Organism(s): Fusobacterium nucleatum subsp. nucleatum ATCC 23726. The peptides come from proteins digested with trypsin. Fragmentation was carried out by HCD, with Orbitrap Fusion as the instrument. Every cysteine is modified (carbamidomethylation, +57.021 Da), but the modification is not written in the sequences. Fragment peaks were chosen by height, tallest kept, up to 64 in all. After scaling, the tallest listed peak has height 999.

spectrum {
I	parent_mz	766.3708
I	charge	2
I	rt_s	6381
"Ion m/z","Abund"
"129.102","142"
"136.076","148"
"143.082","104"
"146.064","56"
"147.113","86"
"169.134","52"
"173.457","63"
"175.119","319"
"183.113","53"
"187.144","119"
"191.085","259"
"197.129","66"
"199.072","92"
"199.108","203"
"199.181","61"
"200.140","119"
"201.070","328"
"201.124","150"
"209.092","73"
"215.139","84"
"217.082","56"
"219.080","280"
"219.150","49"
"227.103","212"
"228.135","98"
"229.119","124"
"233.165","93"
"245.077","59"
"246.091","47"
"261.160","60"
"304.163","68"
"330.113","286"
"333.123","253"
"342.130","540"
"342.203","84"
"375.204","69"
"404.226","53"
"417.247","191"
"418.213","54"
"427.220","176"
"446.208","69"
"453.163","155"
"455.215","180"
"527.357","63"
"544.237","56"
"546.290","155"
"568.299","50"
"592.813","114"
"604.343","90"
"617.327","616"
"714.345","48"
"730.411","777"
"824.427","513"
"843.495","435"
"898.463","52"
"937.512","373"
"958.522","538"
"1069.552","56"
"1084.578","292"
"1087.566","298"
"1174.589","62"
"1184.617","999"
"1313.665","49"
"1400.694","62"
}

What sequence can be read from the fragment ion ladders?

The precursor ion (m/z 766.3708, charge 2+) has a neutral mass of 1530.727 Da.

Reading from the C-terminal end, the y series starts at water plus a proton (19.018):
y1 175.119: +156.101 = R
y2 304.163: +129.044 = E
y3 417.247: +113.084 = L/I
y4 546.290: +129.043 = E
y5 617.327: +71.037 = A
y6 730.411: +113.084 = L/I
y7 843.495: +113.084 = L/I
y8 958.522: +115.027 = D
y9 1087.566: +129.044 = E
y10 1184.617: +97.051 = P
y11 1313.665: +129.048 = E
y12 1400.694: +87.029 = S
Last y ion to whole peptide (MH+): 131.04 = M

Answer: the peptide is MSEPEDIIAEIER, with calculated mass 1530.724 Da. The steps do not tell L from I, so the letters chosen there are not shown by the ladders.

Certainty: secure
Peak assignments: 175.12 [y1], 191.09 [a2], 199.07 [int(SE-H2O)], 199.11 [int(EP-CO)], 201.07 [b2-H2O], 201.12 [int(DI-CO)], 209.09 [int(EP-H2O)], 217.08 [int(SE)], 219.08 [b2], 227.10 [int(EP)], 229.12 [int(DI)], 245.08 [int(ED)], 304.16 [y2], 330.11 [b3-H2O], 342.13 [int(PED)], 342.20 [int(DII)], 417.25 [y3], 455.22 [int(PEDI)], 546.29 [y4], 568.30 [int(PEDII)], 592.81 [y10++], 617.33 [y5], 730.41 [y6], 843.50 [y7], 958.52 [y8], 1069.55 [y9-H2O], 1087.57 [y9], 1184.62 [y10], 1313.67 [y11], 1400.69 [y12]
Looks chimeric with: SMNLFLGYTVAASR (2+, m/z 765.39): 333.12 [b3], 404.23 [y4], 446.21 [b4], 604.34 [y6], 824.43 [y8], 937.51 [y9], 1084.58 [y10]